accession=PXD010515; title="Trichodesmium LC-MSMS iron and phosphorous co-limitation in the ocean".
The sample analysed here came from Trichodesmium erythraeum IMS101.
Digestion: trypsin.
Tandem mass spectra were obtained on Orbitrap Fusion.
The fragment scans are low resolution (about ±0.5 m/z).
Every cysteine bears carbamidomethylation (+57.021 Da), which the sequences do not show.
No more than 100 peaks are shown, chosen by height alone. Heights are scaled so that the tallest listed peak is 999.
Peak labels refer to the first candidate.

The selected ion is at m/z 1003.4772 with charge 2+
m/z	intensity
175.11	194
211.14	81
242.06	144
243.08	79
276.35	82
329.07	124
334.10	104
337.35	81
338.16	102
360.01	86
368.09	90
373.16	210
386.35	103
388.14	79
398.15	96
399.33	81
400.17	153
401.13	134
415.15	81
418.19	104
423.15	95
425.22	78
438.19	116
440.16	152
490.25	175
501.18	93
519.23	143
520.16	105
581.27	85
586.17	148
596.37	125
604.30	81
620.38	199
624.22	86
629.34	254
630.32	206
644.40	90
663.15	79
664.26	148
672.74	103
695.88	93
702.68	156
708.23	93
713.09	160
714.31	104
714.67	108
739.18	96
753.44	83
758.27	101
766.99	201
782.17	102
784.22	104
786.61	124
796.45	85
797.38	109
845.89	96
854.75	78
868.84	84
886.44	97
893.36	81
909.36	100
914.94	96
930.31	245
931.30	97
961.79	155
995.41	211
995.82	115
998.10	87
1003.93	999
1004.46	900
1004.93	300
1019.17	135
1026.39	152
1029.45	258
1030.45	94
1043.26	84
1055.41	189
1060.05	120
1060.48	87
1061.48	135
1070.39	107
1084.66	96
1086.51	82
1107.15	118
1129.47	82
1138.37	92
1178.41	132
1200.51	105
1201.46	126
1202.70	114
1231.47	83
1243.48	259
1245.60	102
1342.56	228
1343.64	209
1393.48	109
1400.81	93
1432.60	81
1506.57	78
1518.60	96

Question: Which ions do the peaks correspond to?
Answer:
175.11	y1 +R
400.17	y3 +PQ
629.34	y6 +GAT
930.31	y9 +EGD
1029.45	y10 +V
1243.48	y12 +DV
1342.56	y13 +V
753.44	y14²⁺ +Y
373.16	b4
664.26	b6 +QY
242.06	b3-H2O
501.18	b5 or y4
931.30	y9 iso1
1030.45	y10 iso1
1343.64	y13 iso1

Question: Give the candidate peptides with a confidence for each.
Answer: {"DSGLQYVDVVEGDGATPQR": "99%"}

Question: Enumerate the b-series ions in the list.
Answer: b4 and b6.

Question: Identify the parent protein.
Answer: Peptidyl-prolyl cis-trans isomerase (Tery_1467, Q115R7), residues 95 to 113.

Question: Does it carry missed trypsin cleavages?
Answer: The peptide contains none.

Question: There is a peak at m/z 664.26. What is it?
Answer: The signal at m/z 664.26 corresponds to b6, namely the first 6 residues (DSGLQY), charge 1+.